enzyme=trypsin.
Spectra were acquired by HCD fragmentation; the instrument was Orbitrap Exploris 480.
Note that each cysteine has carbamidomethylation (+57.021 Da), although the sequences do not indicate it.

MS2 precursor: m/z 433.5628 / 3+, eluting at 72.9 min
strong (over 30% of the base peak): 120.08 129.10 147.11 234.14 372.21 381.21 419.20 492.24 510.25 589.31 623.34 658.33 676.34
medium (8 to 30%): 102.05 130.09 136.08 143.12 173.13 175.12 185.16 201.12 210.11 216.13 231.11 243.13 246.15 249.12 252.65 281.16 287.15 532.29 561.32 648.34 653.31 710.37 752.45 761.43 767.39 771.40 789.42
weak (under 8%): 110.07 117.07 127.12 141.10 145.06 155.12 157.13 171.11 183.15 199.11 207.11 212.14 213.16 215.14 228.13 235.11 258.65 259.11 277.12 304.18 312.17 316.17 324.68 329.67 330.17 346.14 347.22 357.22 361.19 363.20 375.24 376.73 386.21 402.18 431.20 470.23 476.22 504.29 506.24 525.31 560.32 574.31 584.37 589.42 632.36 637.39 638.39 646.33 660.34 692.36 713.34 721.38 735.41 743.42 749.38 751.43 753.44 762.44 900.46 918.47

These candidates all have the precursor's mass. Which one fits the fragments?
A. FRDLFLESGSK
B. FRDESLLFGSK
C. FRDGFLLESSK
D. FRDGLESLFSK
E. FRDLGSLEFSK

(E)
Count the b and y ions that match: 7 for A, 6 for B, 6 for C, 10 for D and 16 for E.

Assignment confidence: almost certain
Marked peaks: 147.11 y1; 234.14 y2; 381.21 y3; 510.25 y4; 623.34 y5; 312.17 y5++; 710.37 y6; 767.39 y7; 304.18 b2; 419.20 b3; 210.11 b3++; 532.29 b4; 589.31 b5; 676.34 b6; 789.42 b7; 918.47 b8; 129.10 y1-H2O; 130.09 y1-NH3; 216.13 y2-H2O; 363.20 y3-H2O; 492.24 y4-H2O; 692.36 y6-H2O; 749.38 y7-H2O; 287.15 b2-NH3; 402.18 b3-NH3; 658.33 b6-H2O; 329.67 b6-H2O++; 386.21 b7-H2O++; 900.46 b8-H2O; 504.29 a4; 561.32 a5; 648.34 a6; 761.43 a7; 117.07 internal-GS-CO; 143.12 internal-LG-CO; 145.06 internal-GS; 171.11 internal-LG; 173.13 internal-SL-CO; 201.12 internal-SL; 207.11 internal-FS-CO; 215.14 internal-LE-CO; 235.11 internal-FS; 243.13 internal-LE; 249.12 internal-EF-CO; 259.11 internal-EF-H2O; 277.12 internal-EF; 330.17 internal-SLE; 102.05 immonium E; 120.08 immonium F